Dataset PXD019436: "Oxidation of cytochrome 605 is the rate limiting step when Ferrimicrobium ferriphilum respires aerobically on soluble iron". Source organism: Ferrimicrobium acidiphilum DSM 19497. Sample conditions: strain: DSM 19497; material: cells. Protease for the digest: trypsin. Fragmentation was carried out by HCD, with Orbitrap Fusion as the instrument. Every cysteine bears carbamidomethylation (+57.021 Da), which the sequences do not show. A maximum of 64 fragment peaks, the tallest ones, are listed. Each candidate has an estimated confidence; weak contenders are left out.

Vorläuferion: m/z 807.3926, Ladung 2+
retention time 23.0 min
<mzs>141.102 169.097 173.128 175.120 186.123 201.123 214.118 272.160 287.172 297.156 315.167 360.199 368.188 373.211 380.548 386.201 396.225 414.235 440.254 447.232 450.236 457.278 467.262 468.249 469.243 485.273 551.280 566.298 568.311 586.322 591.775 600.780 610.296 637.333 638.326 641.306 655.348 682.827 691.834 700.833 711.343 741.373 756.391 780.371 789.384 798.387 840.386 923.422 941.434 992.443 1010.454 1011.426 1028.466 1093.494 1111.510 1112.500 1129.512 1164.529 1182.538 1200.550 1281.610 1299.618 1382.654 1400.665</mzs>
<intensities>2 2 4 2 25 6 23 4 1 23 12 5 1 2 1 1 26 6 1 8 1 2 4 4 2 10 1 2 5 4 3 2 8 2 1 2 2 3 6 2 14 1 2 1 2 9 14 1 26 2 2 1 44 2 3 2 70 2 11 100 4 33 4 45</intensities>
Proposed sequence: NVTVATSTETYSGQR - 99%
Modifications: none; Formula: C66H108N20O27; Intensity explained: 95%; Bond coverage: 12 of 14; Protein: Protoporphyrinogen oxidase (hemY, A0A0D8FXA6); Species: Ferrimicrobium acidiphilum; Peptide ends: one end was not made by the enzyme
Matched peaks: internal VT-CO = 173.128 | y1 = 175.120 | a2 = 186.123 | internal VT = 201.123 | b2 = 214.118 | internal TVA = 272.160 | a3 = 287.172 | b3-H2O = 297.156 | b3 = 315.167 | y3 = 360.199 | internal TVAT = 373.211 | b4-H2O = 396.225 | b4 = 414.235 | y4 = 447.232 | a5 = 457.278 | b5-H2O = 467.262 | b5-NH3 = 468.249 | b5 = 485.273 | b6-H2O = 568.311 | b6 = 586.322 | y11-H2O²⁺ = 591.775 | y11²⁺ = 600.780 | y5 = 610.296 | y12-H2O²⁺ = 641.306 | b7-H2O = 655.348 | y13-H2O²⁺ = 691.834 | y13²⁺ = 700.833 | y6 = 711.343 | y14-H2O²⁺ = 741.373 | b8-H2O = 756.391 | prec-H2O²⁺ = 798.387 | y7 = 840.386 | y8-H2O = 923.422 | y8 = 941.434 | y9-H2O = 1010.454 | y9 = 1028.466 | y10-H2O = 1111.510 | y10 = 1129.512 | y11-H2O = 1182.538 | y11 = 1200.550 | y12-H2O = 1281.610 | y12 = 1299.618 | y13-H2O = 1382.654 | y13 = 1400.665